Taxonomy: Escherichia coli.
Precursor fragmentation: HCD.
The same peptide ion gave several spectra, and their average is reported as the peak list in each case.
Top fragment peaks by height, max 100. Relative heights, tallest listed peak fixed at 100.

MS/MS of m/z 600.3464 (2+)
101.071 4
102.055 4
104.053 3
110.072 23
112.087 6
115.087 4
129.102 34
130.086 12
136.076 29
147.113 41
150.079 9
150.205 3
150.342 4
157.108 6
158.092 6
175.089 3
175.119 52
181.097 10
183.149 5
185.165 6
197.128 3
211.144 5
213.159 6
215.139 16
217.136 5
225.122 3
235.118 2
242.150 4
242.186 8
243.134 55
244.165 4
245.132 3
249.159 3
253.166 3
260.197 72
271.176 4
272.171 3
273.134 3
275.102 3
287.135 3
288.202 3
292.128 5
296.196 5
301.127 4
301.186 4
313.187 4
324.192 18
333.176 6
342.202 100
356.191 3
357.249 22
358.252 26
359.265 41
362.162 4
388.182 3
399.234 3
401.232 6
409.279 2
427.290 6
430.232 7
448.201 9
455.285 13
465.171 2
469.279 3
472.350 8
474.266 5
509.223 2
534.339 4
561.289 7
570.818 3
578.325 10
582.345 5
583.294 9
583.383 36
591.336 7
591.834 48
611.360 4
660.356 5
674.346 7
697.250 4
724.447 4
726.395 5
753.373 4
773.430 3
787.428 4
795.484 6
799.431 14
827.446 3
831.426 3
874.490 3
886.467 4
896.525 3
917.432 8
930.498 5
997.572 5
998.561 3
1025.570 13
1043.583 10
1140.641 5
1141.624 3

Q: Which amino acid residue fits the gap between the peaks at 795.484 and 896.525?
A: The residue matching the gap of 101.041 is threonine (T), residue mass 101.048.

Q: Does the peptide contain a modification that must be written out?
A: No.

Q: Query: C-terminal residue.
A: R = arginine.

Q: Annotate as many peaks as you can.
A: 101.071 immonium Q; 102.055 immonium E; 112.087 immonium R-NH3; 157.108 y1-H2O; 158.092 y1-NH3; 175.119 y1; 253.166 b2-NH3; 287.135 y2-NH3; 388.182 y3-NH3; 591.336 precursor-H2O++; 591.834 precursor-NH3++; 611.360 b5; 724.447 b6; 795.484 b7; 831.426 y7; 896.525 b8; 930.498 y8; 997.572 a9; 998.561 a9 M+1; 1025.570 b9; 1043.583 y9

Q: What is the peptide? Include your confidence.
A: RLVNQLATER (prob. 99%)

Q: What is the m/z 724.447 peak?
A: m/z 724.447 is assigned as b6, that is, the first 6 residues (RLVNQL), charge 1+.

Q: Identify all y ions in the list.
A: y1, y7, y8 and y9.